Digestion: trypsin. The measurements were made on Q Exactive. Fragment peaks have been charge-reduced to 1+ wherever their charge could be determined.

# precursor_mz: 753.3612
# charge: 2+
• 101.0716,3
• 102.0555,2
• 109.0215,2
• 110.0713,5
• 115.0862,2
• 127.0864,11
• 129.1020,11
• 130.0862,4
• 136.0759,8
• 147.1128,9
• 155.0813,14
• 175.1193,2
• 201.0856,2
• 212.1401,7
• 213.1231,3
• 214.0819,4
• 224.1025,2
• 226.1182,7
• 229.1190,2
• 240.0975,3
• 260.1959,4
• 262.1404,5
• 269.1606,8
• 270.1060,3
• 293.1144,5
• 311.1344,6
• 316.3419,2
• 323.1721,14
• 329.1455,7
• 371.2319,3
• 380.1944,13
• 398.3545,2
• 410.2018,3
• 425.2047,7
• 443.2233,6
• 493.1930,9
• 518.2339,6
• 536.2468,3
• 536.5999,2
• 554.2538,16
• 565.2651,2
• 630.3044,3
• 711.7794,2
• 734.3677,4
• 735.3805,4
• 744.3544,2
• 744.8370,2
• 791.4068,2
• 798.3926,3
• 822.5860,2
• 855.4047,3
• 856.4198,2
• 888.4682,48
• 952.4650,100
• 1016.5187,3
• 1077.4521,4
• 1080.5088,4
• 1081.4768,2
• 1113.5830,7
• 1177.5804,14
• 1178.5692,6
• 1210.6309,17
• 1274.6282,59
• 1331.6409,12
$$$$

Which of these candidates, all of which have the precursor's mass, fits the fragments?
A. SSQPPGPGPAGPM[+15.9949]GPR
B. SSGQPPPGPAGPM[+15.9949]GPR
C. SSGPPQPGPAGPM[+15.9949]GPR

C fits best. Match counts for b and y ions: 7 for A, 8 for B and 11 for C.

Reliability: 0.99
Fragment matches:
- Imm-Q, 101.07
- int. GP-CO, 127.09
- int. GP, 155.08
- y1+, 175.12
- b3-H2O+, 214.08
- int. PQ, 226.12
- b4-H2O+, 311.13
- int. PPQ, 323.17
- b4+, 329.15
- int. GPPQ, 380.19
- b6-H2O+, 536.25
- b6+, 554.25
- y6+, 630.30
- precursor-H2O++, 744.35
- precursor-NH3++, 744.84
- y8+, 798.39
- y9+, 855.40
- y10-CH4SO+, 888.47
- y10+, 952.47
- y11-CH4SO+, 1016.52
- y11+, 1080.51
- y12-CH4SO+, 1113.58
- y12+, 1177.58
- y13-CH4SO+, 1210.63
- y13+, 1274.63
- y14+, 1331.64